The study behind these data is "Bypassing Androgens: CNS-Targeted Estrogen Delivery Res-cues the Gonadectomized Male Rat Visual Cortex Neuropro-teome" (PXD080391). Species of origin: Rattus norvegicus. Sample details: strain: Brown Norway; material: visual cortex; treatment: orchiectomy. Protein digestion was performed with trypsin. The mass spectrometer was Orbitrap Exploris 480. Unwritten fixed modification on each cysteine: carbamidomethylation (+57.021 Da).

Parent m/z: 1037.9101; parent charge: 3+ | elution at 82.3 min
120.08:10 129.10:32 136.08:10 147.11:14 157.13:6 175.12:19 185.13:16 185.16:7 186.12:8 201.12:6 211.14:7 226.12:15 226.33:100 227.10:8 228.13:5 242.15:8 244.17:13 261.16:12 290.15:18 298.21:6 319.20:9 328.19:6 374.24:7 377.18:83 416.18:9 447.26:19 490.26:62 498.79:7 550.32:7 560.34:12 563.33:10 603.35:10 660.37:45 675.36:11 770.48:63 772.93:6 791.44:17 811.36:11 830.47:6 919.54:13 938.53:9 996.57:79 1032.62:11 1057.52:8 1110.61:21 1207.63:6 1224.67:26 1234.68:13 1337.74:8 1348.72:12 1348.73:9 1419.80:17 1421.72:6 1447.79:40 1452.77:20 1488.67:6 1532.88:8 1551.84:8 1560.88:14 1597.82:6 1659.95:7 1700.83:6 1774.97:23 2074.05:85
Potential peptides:
1. IAIQHLDKISDNVLVDINNPEPLIQTAK, probability 0.99
Modifications: none
Chemical formula: C138H231N37O44
Calculated mass: 3110.6976 Da
Bonds covered: 20 of 27
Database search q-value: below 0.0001
Order not fixed by the main ion series: I1-A2, Q4-H5, L6-D7, S10-D11, P20-E21, P22-L23, T26-A27
Peak annotations: 129.10 = y1-H2O | 147.11 = y1 | 157.13 = a2 | 185.13 = b2 | 201.12 = y2-NH3 | 211.14 = internal PL | 227.10 = internal PE | 228.13 = internal IN | 242.15 = internal IQ | 298.21 = b3 | 319.20 = y3 | 328.19 = internal LVD | 416.18 = internal SDNV | 447.26 = y4 | 498.79 = y9++ | 550.32 = internal PEPLI | 560.34 = y5 | 563.33 = b5 | 660.37 = y12-H2O++ | 770.48 = y7 | 791.44 = b7 | 830.47 = b15++ | 919.54 = b8 | 996.57 = y9 | 1032.62 = b9 | 1110.61 = y10 | 1207.63 = y11-NH3 | 1224.67 = y11 | 1234.68 = b11 | 1337.74 = y12 | 1348.72 = b12 | 1419.80 = a13 | 1447.79 = b13 | 1452.77 = y13 | 1532.88 = a14 | 1551.84 = y14 | 1560.88 = b14 | 1659.95 = b15 | 1774.97 = b16